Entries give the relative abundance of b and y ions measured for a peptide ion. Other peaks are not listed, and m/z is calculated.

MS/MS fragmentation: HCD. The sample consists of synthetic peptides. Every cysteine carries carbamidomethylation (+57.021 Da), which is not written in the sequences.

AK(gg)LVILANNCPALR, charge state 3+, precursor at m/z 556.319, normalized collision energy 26
175.119 11 y1
228.650 11 y4++
288.203 6 y2
308.665 12 y5++
314.182 10 b2
359.240 4 y3
365.687 9 y6++
376.755 14 b6++
412.274 8 b7++
422.708 12 y7++
427.266 10 b3
456.293 100 y4
458.227 5 y8++
514.769 9 y9++
526.335 34 b4
571.311 8 y10++
606.332 11 b10++
616.324 46 y5
639.419 76 b5
730.366 52 y6
752.503 53 b6
823.540 31 b7
844.409 49 y7
915.447 18 y8
937.583 10 b8

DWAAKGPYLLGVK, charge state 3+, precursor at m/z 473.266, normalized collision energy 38
147.113 66 y1
246.181 16 y2
302.114 37 b2
303.203 61 y3
373.151 9 b3
395.247 10 y7++
416.287 56 y4
444.188 3 b4
487.805 26 y9++
523.324 6 y10++
529.371 30 y5
558.842 7 y11++
629.304 5 b6
692.434 14 y6
789.487 32 y7
846.508 100 y8
974.603 13 y9
1045.641 2 y10

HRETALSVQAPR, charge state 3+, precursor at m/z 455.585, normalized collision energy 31
136.589 2 y2++
175.119 11 y1
212.109 2 b3++
236.137 1 y4++
262.632 12 b4++
272.172 17 y2
285.672 3 y5++
294.167 3 b2
298.151 26 b5++
343.209 39 y3
354.693 21 b6++
398.209 30 b7++
423.210 2 b3
447.743 3 b8++
471.267 100 y4
511.773 2 b9++
524.258 8 b4
570.336 36 y5
595.295 63 b5
614.344 2 y11++
657.368 69 y6
708.379 21 b6
770.452 8 y7
795.411 22 b7
841.489 1 y8
894.479 6 b8